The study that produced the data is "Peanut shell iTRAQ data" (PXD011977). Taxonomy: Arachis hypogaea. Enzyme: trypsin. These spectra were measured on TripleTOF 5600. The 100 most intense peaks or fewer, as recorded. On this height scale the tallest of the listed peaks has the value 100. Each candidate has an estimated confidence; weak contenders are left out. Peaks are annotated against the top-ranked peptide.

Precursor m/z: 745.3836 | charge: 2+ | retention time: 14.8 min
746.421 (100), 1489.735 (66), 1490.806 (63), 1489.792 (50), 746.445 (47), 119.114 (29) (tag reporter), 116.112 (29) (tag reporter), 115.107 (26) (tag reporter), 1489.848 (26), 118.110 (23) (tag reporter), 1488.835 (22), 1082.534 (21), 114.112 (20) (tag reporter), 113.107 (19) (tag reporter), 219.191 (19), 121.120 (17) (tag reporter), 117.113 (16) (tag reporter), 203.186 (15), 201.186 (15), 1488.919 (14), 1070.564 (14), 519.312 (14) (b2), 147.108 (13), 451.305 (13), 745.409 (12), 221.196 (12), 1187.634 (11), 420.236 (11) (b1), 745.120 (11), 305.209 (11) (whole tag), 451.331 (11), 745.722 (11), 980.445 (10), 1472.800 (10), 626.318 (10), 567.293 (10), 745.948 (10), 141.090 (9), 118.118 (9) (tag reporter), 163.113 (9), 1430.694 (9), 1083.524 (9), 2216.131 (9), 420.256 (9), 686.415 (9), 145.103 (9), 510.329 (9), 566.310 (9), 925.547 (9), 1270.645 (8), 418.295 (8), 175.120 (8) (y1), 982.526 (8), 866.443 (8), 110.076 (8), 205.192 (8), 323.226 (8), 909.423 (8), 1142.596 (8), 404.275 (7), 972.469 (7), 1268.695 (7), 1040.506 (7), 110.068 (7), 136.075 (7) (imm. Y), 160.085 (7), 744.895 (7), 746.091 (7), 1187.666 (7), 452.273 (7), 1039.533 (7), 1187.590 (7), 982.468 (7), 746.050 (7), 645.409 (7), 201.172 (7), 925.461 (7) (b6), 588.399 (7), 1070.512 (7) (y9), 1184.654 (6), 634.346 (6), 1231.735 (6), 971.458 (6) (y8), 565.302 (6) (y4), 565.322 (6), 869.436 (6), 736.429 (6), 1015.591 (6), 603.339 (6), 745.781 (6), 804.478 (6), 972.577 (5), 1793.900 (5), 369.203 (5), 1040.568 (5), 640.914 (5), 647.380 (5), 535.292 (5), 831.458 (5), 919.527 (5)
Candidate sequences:
- [iTRAQ8plex]-DVGAYDNIYR (confidence 90%)
Formula: C59[13C]7H100N17[15N]O21 | Error: +0.7 ppm | Backbone bonds with an ion: 4 of 9 | Observed mass: 1488.753 Da | Order taken from the database: G3-D6, N7-Y9